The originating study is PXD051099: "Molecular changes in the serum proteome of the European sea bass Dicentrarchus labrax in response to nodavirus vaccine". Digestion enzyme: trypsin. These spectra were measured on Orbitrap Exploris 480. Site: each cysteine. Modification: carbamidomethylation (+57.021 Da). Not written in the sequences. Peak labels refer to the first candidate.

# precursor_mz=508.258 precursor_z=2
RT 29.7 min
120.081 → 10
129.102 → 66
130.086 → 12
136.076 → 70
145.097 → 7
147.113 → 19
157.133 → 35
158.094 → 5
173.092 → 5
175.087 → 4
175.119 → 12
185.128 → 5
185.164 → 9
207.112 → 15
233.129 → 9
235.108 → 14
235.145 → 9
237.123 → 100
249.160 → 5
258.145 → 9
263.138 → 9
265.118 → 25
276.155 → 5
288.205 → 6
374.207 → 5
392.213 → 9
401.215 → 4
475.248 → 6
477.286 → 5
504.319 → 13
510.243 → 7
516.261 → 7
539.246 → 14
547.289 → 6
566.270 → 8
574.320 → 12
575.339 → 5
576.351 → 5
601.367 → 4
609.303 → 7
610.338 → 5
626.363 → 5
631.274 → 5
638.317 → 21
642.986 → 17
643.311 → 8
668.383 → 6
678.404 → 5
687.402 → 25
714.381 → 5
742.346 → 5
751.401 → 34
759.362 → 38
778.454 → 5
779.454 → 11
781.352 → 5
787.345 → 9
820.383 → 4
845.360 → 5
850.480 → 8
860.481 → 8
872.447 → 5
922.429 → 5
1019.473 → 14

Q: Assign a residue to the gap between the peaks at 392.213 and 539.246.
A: Observed difference: 147.033. Matching residue: methionine (M) with oxidation. Residue mass: 147.035.

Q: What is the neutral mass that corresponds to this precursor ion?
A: The m/z less the proton mass (1.00728), all multiplied by 2, is 1014.501 Da.

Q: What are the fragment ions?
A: y_1-H2O at 129.102; y_1-NH3 at 130.086; Imm-Y at 136.076; y_1 at 147.113; a_2 at 237.123; b_2 at 265.118; y_4-H2O at 374.207; y_4 at 392.213; y_5-CH4SO at 475.248; y_5 at 539.246; y_6-CH4SO at 574.320; y_6 at 638.317; y_7-CH4SO at 687.402; y_7 at 751.401

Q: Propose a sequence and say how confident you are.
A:
1. TYLVM[+15.9949]GTSK (99%)

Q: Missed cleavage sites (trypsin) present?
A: It has none.

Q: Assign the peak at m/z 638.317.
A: The ion y_6 gives the peak at m/z 638.317; it corresponds to the last 6 residues (VMGTSK), charge 1+.

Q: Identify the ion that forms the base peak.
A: The peak at m/z 237.123 is the ion a_2, which here means the first 2 residues (TY), charge 1+, minus CO.